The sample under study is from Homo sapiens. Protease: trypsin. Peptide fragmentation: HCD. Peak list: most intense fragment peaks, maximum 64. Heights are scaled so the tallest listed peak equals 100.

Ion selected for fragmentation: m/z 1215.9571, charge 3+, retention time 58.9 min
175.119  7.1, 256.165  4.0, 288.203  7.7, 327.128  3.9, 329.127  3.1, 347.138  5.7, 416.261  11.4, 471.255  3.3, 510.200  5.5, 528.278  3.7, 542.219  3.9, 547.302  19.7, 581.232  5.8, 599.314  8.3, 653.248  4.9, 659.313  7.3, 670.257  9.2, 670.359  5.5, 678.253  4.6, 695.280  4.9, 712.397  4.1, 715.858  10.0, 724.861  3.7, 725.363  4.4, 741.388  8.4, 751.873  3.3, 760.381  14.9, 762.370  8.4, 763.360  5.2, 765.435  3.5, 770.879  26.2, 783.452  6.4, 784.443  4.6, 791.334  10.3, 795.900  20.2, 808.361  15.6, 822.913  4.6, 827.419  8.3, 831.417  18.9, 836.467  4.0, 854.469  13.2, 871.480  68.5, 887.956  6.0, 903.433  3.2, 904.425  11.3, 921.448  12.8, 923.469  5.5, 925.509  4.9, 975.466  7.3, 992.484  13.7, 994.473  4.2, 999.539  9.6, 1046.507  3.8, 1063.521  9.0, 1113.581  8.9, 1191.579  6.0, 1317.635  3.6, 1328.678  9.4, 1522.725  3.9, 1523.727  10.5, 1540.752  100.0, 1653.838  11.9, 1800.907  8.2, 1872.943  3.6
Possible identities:
#1 MSQYANLLAAQGSIAAALAFLPDNTNQPNIMQLR, 99%
Modified residues: none
Calculated monoisotopic mass: 3644.8443 Da
Matched intensity: 68%
Protein match: Protein transport protein Sec31A (SEC31A, O94979)
Position in protein: 750-783
Neutral mass: 3644.849 Da
Residues the ladder does not order: M1-Q3, A5-N6, G12-A19, P22-D23, N24-T25, P28-I30
Interpreted peaks: 175.119: y1+, 256.165: internal-LAA, 288.203: y2+, 327.128: internal-PDN, 329.127: b3-H2O+, 347.138: b3+, 416.261: y3+, 510.200: b4+, 542.219: internal-PDNTN, 547.302: y4+, 678.253: b6-NH3+, 695.280: b6+, 762.370: y13-NH3++, 770.879: y13++, 791.334: b7-NH3+, 808.361: b7+, 827.419: y14++, 871.480: y7+, 903.433: b8-H2O+, 904.425: b8-NH3+, 921.448: b8+, 975.466: b9-NH3+, 992.484: b9+, 999.539: y8+, 1063.521: b10+, 1113.581: y9+, 1191.579: b11+, 1317.635: b13-H2O+, 1328.678: y11+, 1523.727: y13-NH3+, 1540.752: y13+, 1653.838: y14+, 1800.907: y15+